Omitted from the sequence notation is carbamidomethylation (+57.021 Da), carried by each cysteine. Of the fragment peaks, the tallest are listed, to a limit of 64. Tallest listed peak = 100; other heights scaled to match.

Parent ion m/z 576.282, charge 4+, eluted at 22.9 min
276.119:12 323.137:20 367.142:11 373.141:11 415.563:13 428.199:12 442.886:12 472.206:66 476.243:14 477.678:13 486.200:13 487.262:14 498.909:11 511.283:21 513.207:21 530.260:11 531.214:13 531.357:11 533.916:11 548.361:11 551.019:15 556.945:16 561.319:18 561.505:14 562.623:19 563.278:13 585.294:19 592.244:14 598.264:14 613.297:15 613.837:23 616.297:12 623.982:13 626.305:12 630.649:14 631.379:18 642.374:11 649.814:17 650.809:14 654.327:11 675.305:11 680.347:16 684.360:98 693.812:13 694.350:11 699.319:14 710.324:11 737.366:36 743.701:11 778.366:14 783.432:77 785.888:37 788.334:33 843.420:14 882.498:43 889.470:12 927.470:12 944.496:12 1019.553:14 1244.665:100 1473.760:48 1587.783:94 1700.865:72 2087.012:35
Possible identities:
- AQESWLNNDPQHVVVIHCR (99%)
Molecular formula: C99H152N32O30S | Calculated mass: 2301.1073 Da | Intensity explained: 50% | Backbone bonds with an ion: 11 of 18 | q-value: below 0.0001 | From protein: Tensin-3 (Tns3, Q5SSZ5) | Position in protein: 90-108 | Species: Mus musculus | Residues the ladder does not order: A1-W5, P10-Q11, H17-R19
Fragment matches: 415.563 [y10^3]; 472.206 [y3]; 585.294 [y4]; 680.347 [y11^2]; 684.360 [y5]; 737.366 [y12^2]; 783.432 [y6]; 785.888 [y13-NH3^2]; 882.498 [y7]; 1019.553 [y8]; 1244.665 [y10]; 1473.760 [y12]; 1587.783 [y13]; 1700.865 [y14]

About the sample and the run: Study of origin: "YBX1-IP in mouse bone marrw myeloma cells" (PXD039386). The origin of the sample is Mus musculus. Recorded for this sample: material: bone marrow myeloma cells; treatment: immunoprecipitation with anti-YBX1 antibody; extract: YBX1 immunoprecipitate, in-gel trypsin digest. The protease used was trypsin. Note that the data were acquired on Q Exactive HF with CID fragmentation.